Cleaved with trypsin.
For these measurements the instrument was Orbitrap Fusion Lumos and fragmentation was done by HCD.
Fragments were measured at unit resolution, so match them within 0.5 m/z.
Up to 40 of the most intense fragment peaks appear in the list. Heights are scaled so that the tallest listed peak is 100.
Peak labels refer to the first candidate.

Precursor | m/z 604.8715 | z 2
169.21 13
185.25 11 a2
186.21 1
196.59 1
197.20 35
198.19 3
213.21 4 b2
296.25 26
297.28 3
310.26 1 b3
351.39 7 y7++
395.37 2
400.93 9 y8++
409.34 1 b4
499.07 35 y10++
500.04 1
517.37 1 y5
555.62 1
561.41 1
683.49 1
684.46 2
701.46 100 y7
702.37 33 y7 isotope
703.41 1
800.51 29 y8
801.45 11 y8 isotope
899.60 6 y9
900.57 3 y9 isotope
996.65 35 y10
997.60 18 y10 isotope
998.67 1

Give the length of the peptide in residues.
12 residues in total.

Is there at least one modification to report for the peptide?
No, none.

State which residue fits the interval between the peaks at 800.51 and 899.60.
The residue mass of valine (V) is 99.07, which matches the gap of 99.09.

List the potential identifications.
VIPVVPSTGLAR (prob. 99%)

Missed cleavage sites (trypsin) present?
None were missed.

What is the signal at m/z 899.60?
The m/z 899.60 peak is y9, meaning the last 9 residues (VVPSTGLAR), charge 1+.

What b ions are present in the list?
b2, b3 and b4.

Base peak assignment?
That's y7 at m/z 701.46, in other words the last 7 residues (PSTGLAR), charge 1+.